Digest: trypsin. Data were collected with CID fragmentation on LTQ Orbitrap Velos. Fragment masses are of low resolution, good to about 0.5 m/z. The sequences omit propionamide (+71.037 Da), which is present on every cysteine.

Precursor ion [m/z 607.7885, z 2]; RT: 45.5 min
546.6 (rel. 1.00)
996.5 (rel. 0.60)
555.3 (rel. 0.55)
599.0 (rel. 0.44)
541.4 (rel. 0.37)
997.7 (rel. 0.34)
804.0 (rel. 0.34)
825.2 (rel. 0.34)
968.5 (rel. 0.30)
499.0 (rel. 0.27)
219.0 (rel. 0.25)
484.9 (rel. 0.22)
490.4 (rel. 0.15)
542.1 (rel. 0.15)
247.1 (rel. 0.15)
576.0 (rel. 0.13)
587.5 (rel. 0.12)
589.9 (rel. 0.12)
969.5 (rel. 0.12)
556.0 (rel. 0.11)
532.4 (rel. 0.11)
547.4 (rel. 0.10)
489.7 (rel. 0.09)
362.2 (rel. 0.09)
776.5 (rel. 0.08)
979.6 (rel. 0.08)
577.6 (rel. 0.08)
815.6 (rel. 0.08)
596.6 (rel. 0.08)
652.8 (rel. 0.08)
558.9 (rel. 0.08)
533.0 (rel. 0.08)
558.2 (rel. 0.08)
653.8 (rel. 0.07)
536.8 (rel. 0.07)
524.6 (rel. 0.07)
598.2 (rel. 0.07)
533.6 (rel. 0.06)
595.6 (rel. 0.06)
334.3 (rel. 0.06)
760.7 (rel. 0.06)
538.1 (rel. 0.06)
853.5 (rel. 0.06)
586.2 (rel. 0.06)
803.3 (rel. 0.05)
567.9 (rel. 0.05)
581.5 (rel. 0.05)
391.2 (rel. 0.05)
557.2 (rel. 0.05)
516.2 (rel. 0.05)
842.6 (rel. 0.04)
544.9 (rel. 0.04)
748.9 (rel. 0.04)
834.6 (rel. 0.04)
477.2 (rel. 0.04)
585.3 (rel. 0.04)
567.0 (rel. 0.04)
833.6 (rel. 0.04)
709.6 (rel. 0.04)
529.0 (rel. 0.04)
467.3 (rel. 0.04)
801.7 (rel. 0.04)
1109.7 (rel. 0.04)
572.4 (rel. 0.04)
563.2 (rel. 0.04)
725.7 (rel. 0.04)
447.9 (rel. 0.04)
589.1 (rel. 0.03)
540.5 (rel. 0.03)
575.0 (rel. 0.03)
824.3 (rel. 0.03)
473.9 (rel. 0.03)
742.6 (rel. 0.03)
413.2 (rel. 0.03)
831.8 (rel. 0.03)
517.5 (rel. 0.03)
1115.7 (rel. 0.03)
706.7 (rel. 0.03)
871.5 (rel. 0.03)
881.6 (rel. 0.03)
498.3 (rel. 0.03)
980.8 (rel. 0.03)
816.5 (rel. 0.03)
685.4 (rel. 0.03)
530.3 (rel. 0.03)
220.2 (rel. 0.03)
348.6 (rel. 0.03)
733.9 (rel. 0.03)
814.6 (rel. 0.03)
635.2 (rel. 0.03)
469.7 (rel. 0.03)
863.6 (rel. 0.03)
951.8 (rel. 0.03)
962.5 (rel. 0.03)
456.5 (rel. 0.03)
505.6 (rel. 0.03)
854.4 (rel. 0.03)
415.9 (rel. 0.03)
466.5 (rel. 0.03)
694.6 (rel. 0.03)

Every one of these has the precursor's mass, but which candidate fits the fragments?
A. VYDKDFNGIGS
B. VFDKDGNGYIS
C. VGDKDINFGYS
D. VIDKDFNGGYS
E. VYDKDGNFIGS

Option B, VFDKDGNGYIS. Ion types: b and y; matched: 6 for A, 16 for B, 8 for C, 6 for D and 6 for E.

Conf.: secure, 99%
Peak identities: [(996.5, "b9"), (555.3, "b10 2+"), (599.0, "p-H2O 2+"), (997.7, "b9 isotope"), (968.5, "y9"), (499.0, "b9 2+"), (219.0, "y2 or a2"), (484.9, "y9 2+"), (490.4, "b4"), (247.1, "b2"), (587.5, "b5-H2O"), (969.5, "y9 isotope"), (362.2, "b3"), (776.5, "b7"), (334.3, "a3"), (853.5, "y8"), (833.6, "b8"), (1109.7, "b10"), (854.4, "y8 isotope")]